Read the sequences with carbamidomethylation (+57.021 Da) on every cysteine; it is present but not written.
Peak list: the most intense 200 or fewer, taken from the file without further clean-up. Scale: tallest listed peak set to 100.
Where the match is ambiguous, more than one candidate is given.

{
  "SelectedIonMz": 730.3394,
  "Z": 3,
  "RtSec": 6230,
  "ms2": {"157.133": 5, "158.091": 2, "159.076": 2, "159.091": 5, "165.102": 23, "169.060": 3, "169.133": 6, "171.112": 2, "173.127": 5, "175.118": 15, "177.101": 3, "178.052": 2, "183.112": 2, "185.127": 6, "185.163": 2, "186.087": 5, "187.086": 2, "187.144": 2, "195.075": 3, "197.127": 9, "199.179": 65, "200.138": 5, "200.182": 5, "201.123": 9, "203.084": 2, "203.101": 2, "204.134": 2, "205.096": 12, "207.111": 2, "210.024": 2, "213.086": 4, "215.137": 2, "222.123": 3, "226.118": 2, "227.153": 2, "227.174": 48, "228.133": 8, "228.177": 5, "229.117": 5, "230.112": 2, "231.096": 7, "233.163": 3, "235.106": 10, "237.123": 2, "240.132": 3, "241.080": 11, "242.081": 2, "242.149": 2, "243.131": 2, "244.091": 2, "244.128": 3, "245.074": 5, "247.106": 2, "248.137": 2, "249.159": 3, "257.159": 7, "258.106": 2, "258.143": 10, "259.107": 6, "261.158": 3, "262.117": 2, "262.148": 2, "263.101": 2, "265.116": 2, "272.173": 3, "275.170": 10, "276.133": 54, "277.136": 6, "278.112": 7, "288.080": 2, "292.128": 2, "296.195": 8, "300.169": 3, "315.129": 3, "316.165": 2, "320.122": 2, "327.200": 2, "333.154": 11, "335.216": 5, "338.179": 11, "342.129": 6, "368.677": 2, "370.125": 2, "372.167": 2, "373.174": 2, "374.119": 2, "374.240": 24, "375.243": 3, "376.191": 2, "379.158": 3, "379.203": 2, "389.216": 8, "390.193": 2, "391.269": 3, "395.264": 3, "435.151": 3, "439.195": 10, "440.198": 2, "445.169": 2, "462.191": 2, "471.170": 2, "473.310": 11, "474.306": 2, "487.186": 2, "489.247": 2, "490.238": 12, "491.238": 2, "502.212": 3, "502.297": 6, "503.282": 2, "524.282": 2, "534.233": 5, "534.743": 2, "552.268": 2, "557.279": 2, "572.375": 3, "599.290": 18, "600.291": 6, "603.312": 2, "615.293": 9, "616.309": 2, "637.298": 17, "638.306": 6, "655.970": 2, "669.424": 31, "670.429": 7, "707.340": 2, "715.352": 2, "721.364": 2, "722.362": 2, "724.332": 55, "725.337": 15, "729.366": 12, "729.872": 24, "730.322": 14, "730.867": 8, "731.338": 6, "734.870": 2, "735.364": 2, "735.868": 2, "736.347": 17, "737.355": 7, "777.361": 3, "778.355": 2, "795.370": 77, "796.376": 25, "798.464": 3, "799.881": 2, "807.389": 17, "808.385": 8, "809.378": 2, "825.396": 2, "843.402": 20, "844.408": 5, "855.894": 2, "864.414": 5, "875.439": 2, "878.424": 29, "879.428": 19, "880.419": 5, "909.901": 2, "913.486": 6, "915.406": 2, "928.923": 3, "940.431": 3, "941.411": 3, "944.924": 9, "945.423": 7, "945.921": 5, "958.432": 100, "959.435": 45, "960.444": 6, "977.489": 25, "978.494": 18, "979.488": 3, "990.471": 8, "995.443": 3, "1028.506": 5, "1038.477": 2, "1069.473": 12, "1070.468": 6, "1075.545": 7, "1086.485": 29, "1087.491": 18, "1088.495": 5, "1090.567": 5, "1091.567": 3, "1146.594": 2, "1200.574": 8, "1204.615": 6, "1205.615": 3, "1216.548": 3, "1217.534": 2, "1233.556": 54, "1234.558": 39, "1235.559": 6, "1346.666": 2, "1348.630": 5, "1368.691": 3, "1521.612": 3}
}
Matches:
1. FGQEEETYN[+0.9840]IVAAHGYFGR, 0.45
2. FGQEEETYNIVAAHGYFGR via the M+1 peak, 0.15
Deamidation and a 13C precursor both add about 1 Da.
Fragment ions, assuming the first: 158.09 -> y1-NH3; 175.12 -> y1; 177.10 -> a2; 187.09 -> b2-H2O; 205.10 -> b2; 333.15 -> b3; 368.68 -> y6^2+; 379.20 -> y3; 445.17 -> b4-NH3; 462.19 -> b4; 489.25 -> y9^2+; 599.29 -> y5; 600.29 -> y5 isotope; 603.31 -> y11^2+; 724.33 -> precursor-H2O^3+; 735.36 -> y13^2+; 735.87 -> y13^2+ isotope; 736.35 -> y6; 737.36 -> y6 isotope; 799.88 -> y14^2+; 807.39 -> y7; 808.39 -> y7 isotope; 855.89 -> y15-NH3^2+; 878.42 -> y8; 879.43 -> y8 isotope; 928.92 -> y16^2+; 977.49 -> y9; 978.49 -> y9 isotope; 1090.57 -> y10; 1091.57 -> y10 isotope

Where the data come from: Proteins were digested with trypsin. MS/MS acquired on Q Exactive.